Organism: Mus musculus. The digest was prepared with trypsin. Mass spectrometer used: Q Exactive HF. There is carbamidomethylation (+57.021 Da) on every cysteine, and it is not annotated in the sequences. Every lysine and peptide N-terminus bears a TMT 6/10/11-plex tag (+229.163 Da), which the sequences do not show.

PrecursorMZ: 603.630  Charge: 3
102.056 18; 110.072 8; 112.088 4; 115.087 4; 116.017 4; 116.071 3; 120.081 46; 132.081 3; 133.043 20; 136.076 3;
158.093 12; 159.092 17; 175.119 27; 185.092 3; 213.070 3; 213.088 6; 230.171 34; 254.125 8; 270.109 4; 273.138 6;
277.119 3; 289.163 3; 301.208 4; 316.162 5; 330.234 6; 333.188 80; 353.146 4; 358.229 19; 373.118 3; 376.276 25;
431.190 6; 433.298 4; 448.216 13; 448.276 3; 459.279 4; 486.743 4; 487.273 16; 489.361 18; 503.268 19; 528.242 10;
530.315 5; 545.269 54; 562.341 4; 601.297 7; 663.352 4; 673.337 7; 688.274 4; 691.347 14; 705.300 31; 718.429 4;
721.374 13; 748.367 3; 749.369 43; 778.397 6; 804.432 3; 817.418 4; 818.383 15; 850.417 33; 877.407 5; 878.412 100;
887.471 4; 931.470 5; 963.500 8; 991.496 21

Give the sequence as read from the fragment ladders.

Charge 3+ and m/z 603.630 put the neutral mass of the precursor at 1807.868 Da.

y series, C-terminal end first, starting from the mass of water plus a proton (19.018):
y1 175.119: +156.101 = R
y3 333.188: +158.069 = a gap consistent with A + S, or G + T
y4 448.216: +115.028 = D
y5 545.269: +97.053 = P
y6 705.300: +160.031 = C(+57.02)
y7 818.383: +113.083 = L/I
y8 931.470: +113.087 = L/I
MH+ minus the last y ion: 877.41 = an open gap

Take a proton (1.007) as the start and read the b series from the N-terminus:
b1 358.229: +357.222 = Q with the terminal +229.16
b2 487.273: +129.044 = E
b4 749.369: +262.096 = a gap consistent with D + F, or M + M
b5 878.412: +129.043 = E
b6 991.496: +113.084 = L/I

Result: QE<262.096>ELLCPD<158.069>R, incomplete where a mass is shown. L = Leu or Ile.

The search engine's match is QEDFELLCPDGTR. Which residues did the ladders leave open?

DF accounts for the 262.096 gap (calc. 262.095).
GT accounts for the 158.069 gap (calc. 158.069).
Total: 1807.861 Da calculated, 1807.868 Da from the precursor.

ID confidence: confident, 99%
Matched peaks: y(1) = 175.119, y(3) = 333.188, y(4) = 448.216, y(5) = 545.269, y(5) 2+ = 273.138, y(6) = 705.300, y(7) = 818.383, y(8) = 931.470, b(1) = 358.229, b(2) = 487.273, b(4) = 749.369, b(5) = 878.412, b(6) = 991.496, y(1)-NH3 = 158.093, y(3)-NH3 = 316.162, y(4)-NH3 = 431.190, y(5)-NH3 = 528.242, y(6)-NH3 = 688.274, a(1) = 330.234, a(2) = 459.279, a(4) = 721.374, a(5) = 850.417, a(6) = 963.500, PD-CO internal = 185.092, PD internal = 213.088, PDG internal = 270.109, FE internal = 277.119, CPD internal = 373.118, immonium E = 102.056, immonium R-NH3 = 112.088, immonium F = 120.081, immonium C(cam) = 133.043, tag ion = 230.171